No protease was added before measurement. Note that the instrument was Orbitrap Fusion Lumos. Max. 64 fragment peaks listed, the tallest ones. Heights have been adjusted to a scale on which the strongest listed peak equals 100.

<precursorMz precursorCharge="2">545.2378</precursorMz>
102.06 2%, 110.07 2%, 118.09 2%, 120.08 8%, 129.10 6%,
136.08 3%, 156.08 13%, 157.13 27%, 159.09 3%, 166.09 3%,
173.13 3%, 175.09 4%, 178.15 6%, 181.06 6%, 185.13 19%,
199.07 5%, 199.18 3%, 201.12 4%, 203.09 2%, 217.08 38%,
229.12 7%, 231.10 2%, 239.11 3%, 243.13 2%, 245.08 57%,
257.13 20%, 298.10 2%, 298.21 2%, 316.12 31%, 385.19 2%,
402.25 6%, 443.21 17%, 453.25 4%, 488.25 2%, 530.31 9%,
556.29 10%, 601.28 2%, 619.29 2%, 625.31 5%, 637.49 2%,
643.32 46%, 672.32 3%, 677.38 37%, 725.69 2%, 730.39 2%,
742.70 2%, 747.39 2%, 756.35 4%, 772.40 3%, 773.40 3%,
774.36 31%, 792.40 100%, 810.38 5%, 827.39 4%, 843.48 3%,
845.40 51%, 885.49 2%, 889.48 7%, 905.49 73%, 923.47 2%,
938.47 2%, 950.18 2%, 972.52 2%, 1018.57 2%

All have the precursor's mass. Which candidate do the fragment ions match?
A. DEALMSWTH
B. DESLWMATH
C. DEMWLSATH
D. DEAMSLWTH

Best fit: D
The counts of b and y ions that match are 7 for A, 4 for B, 4 for C and 9 for D.

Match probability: 99%
Fragment assignments:
102.06 immonium E
110.07 immonium H
156.08 y1
159.09 immonium W
173.13 internal-SL-CO
175.09 internal-AM-CO
201.12 internal-SL
203.09 internal-AM
217.08 a2
239.11 y2-H2O
245.08 b2
257.13 y2
298.10 b3-H2O
316.12 b3
443.21 y3
488.25 internal-SLWT
556.29 y4
625.31 y5-H2O
643.32 y5
756.35 y6-H2O
774.36 y6
827.39 y7-H2O
845.40 y7